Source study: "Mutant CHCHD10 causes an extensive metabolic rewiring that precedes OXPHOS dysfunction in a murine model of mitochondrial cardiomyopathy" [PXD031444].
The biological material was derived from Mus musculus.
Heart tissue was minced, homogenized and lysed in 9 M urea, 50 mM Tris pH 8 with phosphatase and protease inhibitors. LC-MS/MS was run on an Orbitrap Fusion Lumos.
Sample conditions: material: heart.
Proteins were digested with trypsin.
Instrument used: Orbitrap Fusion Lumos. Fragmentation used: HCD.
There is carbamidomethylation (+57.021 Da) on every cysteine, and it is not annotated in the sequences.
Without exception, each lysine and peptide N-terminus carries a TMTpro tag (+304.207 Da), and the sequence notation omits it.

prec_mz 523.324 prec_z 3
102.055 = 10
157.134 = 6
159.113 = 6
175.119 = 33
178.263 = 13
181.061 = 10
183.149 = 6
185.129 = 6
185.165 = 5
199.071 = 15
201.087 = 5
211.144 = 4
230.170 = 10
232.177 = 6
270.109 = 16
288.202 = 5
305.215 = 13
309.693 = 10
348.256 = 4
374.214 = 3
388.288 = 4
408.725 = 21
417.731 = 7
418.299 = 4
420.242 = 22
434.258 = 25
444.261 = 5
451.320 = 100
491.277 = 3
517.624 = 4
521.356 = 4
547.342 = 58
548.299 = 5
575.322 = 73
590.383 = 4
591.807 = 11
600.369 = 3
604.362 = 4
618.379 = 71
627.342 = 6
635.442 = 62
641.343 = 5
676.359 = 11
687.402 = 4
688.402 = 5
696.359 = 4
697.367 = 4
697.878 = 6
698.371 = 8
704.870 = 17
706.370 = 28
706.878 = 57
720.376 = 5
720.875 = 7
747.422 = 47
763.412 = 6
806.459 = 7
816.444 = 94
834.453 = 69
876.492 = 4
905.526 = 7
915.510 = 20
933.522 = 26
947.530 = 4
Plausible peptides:
1. ELAESVIAK, probability 0.99
PTMs: only the fixed ones
Monoisotopic mass: 1566.9478 Da
Matched intensity: 56%
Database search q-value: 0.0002
Protein: Titin (Ttn, A2ASS6)
Location: 19681-19689
Species: Mus musculus
Measured neutral mass: 1566.950 Da
Order not shown by the fragments: I7-A8
Matched peaks:
102.055 = 10 immonium E
157.134 = 6 LA-28 internal
159.113 = 6 ?
175.119 = 33 ?
178.263 = 13 ?
181.061 = 10 ?
183.149 = 6 ?
185.129 = 6 LA internal
185.165 = 5 ?
199.071 = 15 ?
201.087 = 5 AE internal
211.144 = 4 ?
230.170 = 10 ?
232.177 = 6 ?
270.109 = 16 ?
288.202 = 5 ?
305.215 = 13 cleaved tag
309.693 = 10 ?
348.256 = 4 ?
374.214 = 3 ?
388.288 = 4 ?
408.725 = 21 ?
417.731 = 7 ?
418.299 = 4 ?
420.242 = 22 ?
434.258 = 25 b1
444.261 = 5 ?
451.320 = 100 y1
491.277 = 3 ?
517.624 = 4 ?
521.356 = 4 ?
547.342 = 58 b2
548.299 = 5 ?
575.322 = 73 ?
590.383 = 4 a3
591.807 = 11 ?
600.369 = 3 b3-18
604.362 = 4 ?
618.379 = 71 b3
627.342 = 6 ?
635.442 = 62 y3
641.343 = 5 ?
676.359 = 11 ?
687.402 = 4 ?
688.402 = 5 ?
696.359 = 4 ?
697.367 = 4 ?
697.878 = 6 ?
698.371 = 8 ?
704.870 = 17 ?
706.370 = 28 ?
706.878 = 57 ?
720.376 = 5 ?
720.875 = 7 ?
747.422 = 47 b4
763.412 = 6 ?
806.459 = 7 a5
816.444 = 94 b5-18
834.453 = 69 b5
876.492 = 4 ?
905.526 = 7 a6
915.510 = 20 b6-18
933.522 = 26 b6
947.530 = 4 ?